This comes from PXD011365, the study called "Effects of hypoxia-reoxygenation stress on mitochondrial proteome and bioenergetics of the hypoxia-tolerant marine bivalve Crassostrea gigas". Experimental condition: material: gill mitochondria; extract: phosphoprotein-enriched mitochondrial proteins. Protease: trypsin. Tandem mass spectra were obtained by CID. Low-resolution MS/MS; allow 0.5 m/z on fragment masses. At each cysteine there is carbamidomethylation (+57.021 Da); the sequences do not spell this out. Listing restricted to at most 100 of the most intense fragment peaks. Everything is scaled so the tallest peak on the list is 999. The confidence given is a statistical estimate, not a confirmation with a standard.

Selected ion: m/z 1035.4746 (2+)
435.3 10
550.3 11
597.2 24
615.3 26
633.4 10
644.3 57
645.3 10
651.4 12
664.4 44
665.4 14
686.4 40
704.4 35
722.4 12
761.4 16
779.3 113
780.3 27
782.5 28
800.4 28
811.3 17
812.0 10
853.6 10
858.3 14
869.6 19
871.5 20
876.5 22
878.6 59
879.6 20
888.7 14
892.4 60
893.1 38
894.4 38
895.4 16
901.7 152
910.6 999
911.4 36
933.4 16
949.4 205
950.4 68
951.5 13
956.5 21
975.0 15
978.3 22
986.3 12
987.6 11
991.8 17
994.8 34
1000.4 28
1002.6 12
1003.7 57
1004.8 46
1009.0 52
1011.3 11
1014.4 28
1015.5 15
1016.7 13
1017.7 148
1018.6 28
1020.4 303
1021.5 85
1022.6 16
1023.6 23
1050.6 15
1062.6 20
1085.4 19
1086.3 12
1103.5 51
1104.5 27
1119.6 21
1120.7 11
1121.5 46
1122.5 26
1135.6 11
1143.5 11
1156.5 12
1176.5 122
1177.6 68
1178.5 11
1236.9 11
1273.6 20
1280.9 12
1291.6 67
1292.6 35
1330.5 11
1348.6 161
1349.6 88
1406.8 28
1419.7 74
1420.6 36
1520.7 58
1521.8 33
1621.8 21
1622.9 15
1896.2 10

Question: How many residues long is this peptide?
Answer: 20 amino acid residues.

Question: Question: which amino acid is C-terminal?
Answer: That is arginine (R).

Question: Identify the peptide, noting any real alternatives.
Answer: SYPTTTAGDGVAGLDNDM[+15.9949]LR 0.99

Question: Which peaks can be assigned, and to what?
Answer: 910.6 -> y18++, 1020.4 -> y9, 949.4 -> y8, 1348.6 -> y13, 901.7 -> y18-H2O++, 1176.5 -> y11, 779.3 -> y6 or b8, 1349.6 -> y13 isotope, 1021.5 -> y9 isotope, 1419.7 -> y14, 950.4 -> y8 isotope, 1177.6 -> y11 isotope, 892.4 -> y7, 1103.5 -> b12-H2O, 1121.5 -> b12, 664.4 -> y5, 894.4 -> b9, 1420.6 -> y14 isotope, 704.4 -> b7-H2O, 1406.8 -> b15, 1122.5 -> b12 isotope, 876.5 -> b9-H2O, 1621.8 -> y16, 1119.6 -> y10, 895.4 -> b9 isotope, 1622.9 -> y16 isotope, 665.4 -> y5 isotope, 1120.7 -> y10 isotope

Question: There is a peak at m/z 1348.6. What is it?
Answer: The peak at m/z 1348.6 comes from y13, that is, the last 13 residues (GDGVAGLDNDMLR), charge 1+.

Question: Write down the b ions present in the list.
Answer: b9, b12 and b15.

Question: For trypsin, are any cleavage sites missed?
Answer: None were missed.